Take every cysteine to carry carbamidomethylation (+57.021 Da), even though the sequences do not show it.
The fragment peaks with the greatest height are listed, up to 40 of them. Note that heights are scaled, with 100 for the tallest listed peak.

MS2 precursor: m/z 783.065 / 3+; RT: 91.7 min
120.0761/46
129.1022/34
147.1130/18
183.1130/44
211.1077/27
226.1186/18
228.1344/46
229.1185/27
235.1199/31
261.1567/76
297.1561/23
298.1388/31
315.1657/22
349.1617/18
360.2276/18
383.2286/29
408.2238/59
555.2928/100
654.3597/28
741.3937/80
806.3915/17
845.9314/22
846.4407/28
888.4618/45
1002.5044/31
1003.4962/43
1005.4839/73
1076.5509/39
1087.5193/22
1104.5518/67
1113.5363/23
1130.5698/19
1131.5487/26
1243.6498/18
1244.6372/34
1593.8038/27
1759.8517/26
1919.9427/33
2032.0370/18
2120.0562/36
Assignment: LNSLN[+0.9840]NPHNVLQNFSVFFNK, probability 40% or LNSLNN[+0.9840]PHNVLQNFSVFFNK, probability 35% or LNSLNNPHN[+0.9840]VLQNFSVFFNK, probability 15%
These differ only in where the modification sits.
Source protein: Merozoite surface protein 1 (MSP1, Q8I0U8)
Position in protein: 1096-1115
Protein's organism: Plasmodium falciparum
Precursor neutral mass: 2346.173 Da
Annotation (first sequence):
120.0761/46 "unknown"
129.1022/34 "y1-H2O+"
147.1130/18 "y1+"
183.1130/44 "unknown"
211.1077/27 "b2-NH3+"
226.1186/18 "unknown"
228.1344/46 "b2+"
229.1185/27 "int. LN[+0.9840]"
235.1199/31 "int. PH"
261.1567/76 "y2+"
297.1561/23 "b3-H2O+"
298.1388/31 "b3-NH3+"
315.1657/22 "b3+"
349.1617/18 "int. NPH"
360.2276/18 "unknown"
383.2286/29 "unknown"
408.2238/59 "y3+"
555.2928/100 "y4+"
654.3597/28 "y5+"
741.3937/80 "y6+"
806.3915/17 "unknown"
845.9314/22 "y14++"
846.4407/28 "y14++ iso1"
888.4618/45 "y7+"
1002.5044/31 "y8+"
1003.4962/43 "unknown"
1005.4839/73 "b9+"
1076.5509/39 "a10+"
1087.5193/22 "b10-NH3+"
1104.5518/67 "b10+"
1113.5363/23 "y9-NH3+"
1130.5698/19 "y9+"
1131.5487/26 "unknown"
1243.6498/18 "y10+"
1244.6372/34 "unknown"
1593.8038/27 "y13+"
1759.8517/26 "unknown"
1919.9427/33 "y16+"
2032.0370/18 "unknown"
2120.0562/36 "y18+"

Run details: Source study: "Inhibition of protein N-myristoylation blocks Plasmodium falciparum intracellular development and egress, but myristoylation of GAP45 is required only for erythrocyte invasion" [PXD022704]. Sample origin: Plasmodium falciparum 3D7. Sample details: strain: 3D7; material: schizont-stage parasites (saponin-lysed infected erythrocytes); treatment: vehicle (DMSO); time: 11 hours labelling, 34 to 45 hours post-invasion; medium: RPMI 1640 with Albumax II; extract: YnMyr-labelled proteins, neutravidin enriched. Proteins were subjected to digestion with trypsin. Data were collected on Q Exactive.